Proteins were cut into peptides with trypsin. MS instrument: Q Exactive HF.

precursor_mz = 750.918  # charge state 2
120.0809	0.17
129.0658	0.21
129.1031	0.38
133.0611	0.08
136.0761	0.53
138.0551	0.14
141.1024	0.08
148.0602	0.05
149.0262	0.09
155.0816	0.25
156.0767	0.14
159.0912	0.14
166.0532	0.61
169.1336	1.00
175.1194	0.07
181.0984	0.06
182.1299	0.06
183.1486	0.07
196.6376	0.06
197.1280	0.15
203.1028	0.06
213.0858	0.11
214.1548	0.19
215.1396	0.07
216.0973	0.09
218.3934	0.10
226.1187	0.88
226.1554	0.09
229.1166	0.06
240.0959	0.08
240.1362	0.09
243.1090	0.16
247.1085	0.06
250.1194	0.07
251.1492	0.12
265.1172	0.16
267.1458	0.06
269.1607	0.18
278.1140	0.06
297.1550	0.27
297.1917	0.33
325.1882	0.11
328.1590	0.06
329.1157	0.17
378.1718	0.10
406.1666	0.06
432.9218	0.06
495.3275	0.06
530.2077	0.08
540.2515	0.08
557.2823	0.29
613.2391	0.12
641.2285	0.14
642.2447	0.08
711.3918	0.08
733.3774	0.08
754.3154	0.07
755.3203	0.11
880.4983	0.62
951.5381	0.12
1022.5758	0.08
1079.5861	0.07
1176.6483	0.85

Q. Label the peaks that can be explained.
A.
- y1 +R, 175.1194
- y5, 557.2823
- y8 +PLL, 880.4983
- y9 +A, 951.5381
- y10 +A, 1022.5758
- y12 +PG, 1176.6483
- b2 +AG, 129.0658
- b3 +P, 226.1187
- b4 +V, 325.1882
- y5-NH3, 540.2515
- a4, 297.1917
- int AAP, 240.1362
- int PGAA, 297.1550

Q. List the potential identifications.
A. AGPVPGAAPLLPNNGR, probability 99%

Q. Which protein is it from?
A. Uncharacterized protein C16H5.12c (IFM46972_08334, A0A8H3S2K5, Aspergillus udagawae), residues 25 to 40 (shared; other genes: 4).

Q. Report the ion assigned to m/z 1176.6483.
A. m/z 1176.6483 is due to y12, that is, the last 12 residues (PGAAPLLPNNGR), charge 1+.

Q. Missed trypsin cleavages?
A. None.